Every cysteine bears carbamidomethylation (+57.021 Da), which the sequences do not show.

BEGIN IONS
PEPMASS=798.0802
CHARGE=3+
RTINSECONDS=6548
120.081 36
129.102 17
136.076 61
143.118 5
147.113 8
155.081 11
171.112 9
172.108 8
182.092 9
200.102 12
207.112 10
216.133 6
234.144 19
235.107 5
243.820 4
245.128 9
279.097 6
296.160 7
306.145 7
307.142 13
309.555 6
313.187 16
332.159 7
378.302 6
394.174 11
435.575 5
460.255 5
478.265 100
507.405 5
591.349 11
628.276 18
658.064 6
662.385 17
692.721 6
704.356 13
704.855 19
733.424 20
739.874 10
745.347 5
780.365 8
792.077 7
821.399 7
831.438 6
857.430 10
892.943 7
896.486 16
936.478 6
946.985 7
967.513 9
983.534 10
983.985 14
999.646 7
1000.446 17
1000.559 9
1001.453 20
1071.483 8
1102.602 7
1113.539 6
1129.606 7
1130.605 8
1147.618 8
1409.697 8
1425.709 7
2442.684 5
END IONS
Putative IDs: {"QALLPRYSAFYDAYAALPFSK": "99%"}
Chemical formula: C115H166N26O30
Theoretical neutral mass: 2391.2263 Da
Precursor error: -3.2 ppm
Explained intensity: 70%
Species: Trichoplusia ni
Precursor neutral mass: 2391.219 Da
Fragment assignments: {"immonium F": 120.081, "y1-18": 129.102, "immonium Y": 136.076, "y1": 147.113, "a2": 172.108, "b2-18": 182.092, "b2": 200.102, "internal AY-28": 207.112, "y2-18": 216.133, "y2": 234.144, "internal AY": 235.107, "internal PF": 245.128, "internal YD": 279.097, "b3-17": 296.160, "internal SAF": 306.145, "b3": 313.187, "internal PFS": 332.159, "y4-18": 460.255, "y4": 478.265, "y5": 591.349, "y6": 662.385, "b12-18^2": 704.356, "b12-18^2 M+1": 704.855, "y7": 733.424, "b13-18^2": 739.874, "parent-18^3": 792.077, "b14-18^2": 821.399, "y8": 896.486, "y9": 967.513, "b9-17": 983.534, "y17^2": 983.985, "b9": 1000.559, "b10-18": 1129.606, "b10-17": 1130.605, "b10": 1147.618, "b12": 1425.709}

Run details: Source species: Trichoplusia ni. Experimental condition: strain: High Five cells; material: purified recombinant human UBR4/KCMF1/CALM1 complex with copurified insect proteins; extract: HisTrap affinity and size-exclusion purification. Digestion: trypsin. MS instrument: Orbitrap Exploris 480 | fragmentation: HCD.